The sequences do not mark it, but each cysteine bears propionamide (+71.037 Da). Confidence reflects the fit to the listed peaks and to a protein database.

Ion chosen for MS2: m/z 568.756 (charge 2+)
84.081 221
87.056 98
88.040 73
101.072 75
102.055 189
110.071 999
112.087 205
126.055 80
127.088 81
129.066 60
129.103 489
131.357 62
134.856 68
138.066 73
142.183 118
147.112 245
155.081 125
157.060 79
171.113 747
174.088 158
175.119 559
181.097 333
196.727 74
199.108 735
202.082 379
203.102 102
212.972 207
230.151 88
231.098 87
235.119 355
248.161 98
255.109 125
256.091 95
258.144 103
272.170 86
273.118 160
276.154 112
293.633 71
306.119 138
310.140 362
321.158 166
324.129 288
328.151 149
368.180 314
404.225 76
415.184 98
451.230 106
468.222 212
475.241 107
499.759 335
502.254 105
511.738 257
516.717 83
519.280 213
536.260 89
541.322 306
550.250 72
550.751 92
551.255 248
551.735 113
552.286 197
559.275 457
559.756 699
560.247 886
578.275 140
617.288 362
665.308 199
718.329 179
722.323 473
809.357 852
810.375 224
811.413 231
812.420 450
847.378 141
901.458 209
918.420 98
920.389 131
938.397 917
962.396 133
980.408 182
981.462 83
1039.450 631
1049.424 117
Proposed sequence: PTESGSCSAAR
P(correct): 0.99
Theoretical neutral mass: 1135.4928 Da
Share of listed intensity explained: 44%
Cleavages seen: 8 of 10
Species: Bos taurus
Precursor neutral mass: 1135.497 Da
Order not shown by the fragments: S8-A10
Fragment assignments: 175.119 -> y1 +R, 404.225 -> y4 +SAA, 578.275 -> y5 +C, 665.308 -> y6 +S, 722.323 -> y7 +G, 809.357 -> y8 +S, 938.397 -> y9 +E, 1039.450 -> y10 +T, 199.108 -> b2 +PT, 328.151 -> b3 +E, 415.184 -> b4 +S, 962.396 -> b10, 920.389 -> y9-H2O, 181.097 -> b2-H2O, 310.140 -> b3-H2O, 171.113 -> a2, 559.756 -> precursor-H2O 2+, 560.247 -> precursor-NH3 2+, 203.102 -> internal TE-CO, 231.098 -> internal TE, 102.055 -> E immonium, 112.087 -> R-NH3 immonium

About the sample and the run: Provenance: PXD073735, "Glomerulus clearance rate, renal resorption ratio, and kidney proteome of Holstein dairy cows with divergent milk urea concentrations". The sample material stems from Bos taurus. Recorded for this sample: strain: German Holstein; material: kidney cortex and medulla; medium: total mixed ration, 15% crude protein. Proteins were cut into peptides with trypsin. These spectra were measured on Q Exactive HF.